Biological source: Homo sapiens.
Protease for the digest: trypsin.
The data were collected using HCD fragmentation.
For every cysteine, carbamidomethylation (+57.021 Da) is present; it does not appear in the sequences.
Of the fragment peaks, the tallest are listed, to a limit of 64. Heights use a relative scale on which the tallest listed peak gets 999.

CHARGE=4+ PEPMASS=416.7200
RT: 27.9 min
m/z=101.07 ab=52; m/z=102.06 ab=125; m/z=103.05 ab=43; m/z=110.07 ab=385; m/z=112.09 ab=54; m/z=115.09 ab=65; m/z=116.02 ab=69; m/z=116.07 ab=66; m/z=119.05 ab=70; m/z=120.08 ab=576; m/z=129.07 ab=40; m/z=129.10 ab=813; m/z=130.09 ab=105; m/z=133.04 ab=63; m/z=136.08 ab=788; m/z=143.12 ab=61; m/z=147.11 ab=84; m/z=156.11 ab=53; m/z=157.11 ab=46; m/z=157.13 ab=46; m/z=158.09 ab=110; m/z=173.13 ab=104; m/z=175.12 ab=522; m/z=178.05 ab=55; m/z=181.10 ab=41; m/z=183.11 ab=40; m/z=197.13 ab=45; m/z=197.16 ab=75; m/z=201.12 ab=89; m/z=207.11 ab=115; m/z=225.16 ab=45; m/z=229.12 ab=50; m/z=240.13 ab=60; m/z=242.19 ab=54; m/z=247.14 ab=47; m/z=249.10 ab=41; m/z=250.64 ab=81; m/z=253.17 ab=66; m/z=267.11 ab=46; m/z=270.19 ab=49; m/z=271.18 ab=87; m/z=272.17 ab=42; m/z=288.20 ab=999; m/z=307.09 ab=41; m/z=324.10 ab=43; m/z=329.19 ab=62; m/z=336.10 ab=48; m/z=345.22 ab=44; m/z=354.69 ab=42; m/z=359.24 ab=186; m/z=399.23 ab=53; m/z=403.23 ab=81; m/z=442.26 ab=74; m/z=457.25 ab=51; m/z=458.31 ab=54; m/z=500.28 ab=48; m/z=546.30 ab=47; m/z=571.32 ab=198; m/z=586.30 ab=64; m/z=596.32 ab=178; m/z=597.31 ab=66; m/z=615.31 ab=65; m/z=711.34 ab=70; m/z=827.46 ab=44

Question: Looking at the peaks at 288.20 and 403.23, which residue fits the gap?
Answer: Peak-to-peak difference 115.03; matches aspartate (D), residue mass 115.03.

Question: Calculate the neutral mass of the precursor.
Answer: The expression (m/z − 1.00728) × 4 evaluates to 1662.851 Da.

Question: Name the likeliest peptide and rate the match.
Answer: KIYCTDLRNPDIR
Conf.: near certain

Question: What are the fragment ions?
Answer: 112.09 = immonium R-NH3; 133.04 = immonium C(cam); 136.08 = immonium Y; 157.11 = y1-H2O; 158.09 = y1-NH3; 175.12 = y1; 225.16 = b2-NH3; 242.19 = b2; 250.64 = y4 2+; 270.19 = y2-H2O; 271.18 = y2-NH3; 288.20 = y2; 403.23 = y3; 442.26 = y7 2+; 500.28 = y4; 596.32 = y5-H2O

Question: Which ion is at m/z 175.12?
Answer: m/z: 175.12 | Ion: y1 | Description: the last residue (R), charge 1+

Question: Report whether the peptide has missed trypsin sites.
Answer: Number missed: 2, directly after K1 and R8.

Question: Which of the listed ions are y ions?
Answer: y1, y2, y3, y4 and y7.